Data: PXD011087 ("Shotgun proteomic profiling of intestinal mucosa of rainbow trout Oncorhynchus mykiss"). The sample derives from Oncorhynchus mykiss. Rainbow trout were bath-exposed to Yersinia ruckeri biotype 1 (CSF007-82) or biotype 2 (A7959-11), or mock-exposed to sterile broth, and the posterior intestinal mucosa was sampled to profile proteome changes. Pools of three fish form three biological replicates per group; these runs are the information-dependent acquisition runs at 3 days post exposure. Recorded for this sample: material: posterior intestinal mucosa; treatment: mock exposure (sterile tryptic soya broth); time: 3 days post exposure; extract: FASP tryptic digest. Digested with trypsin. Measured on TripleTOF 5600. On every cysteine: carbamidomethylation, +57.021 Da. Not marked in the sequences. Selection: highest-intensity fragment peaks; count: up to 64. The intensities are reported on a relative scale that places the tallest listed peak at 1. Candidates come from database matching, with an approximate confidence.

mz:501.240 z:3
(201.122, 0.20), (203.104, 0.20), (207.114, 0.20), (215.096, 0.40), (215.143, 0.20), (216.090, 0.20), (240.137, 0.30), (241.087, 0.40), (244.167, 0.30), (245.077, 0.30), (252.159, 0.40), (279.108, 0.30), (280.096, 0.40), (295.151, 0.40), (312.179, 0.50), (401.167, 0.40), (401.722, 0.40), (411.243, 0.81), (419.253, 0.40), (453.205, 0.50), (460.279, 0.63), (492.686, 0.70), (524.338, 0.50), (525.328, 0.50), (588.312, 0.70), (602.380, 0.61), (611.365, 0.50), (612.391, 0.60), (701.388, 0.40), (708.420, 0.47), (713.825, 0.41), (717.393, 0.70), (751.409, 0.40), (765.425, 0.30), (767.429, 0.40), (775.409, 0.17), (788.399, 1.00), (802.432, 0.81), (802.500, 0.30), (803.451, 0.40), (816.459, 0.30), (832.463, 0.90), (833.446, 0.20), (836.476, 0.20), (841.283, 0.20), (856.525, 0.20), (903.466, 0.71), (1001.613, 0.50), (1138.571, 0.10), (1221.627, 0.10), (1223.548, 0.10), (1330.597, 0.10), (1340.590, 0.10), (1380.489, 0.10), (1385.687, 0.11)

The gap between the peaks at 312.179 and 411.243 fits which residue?
The difference is 99.064, which corresponds to valine (V), residue mass 99.068.

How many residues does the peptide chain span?
Peptide length = 13 residues.

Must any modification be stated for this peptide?
None.

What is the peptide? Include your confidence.
DEYEEAGPSIVHR (0.85)

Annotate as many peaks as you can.
b2 = 245.077 | y2-NH3 = 295.151 | y2 = 312.179 | y3 = 411.243 | y4 = 524.338 | y5 = 611.365 | y6 = 708.420 | y7 = 765.425 | y8 = 836.476

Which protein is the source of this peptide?
Uncharacterized protein (A0A8C7SGH5), residues 362 to 374; the same sequence is also encoded elsewhere (other genes: 2).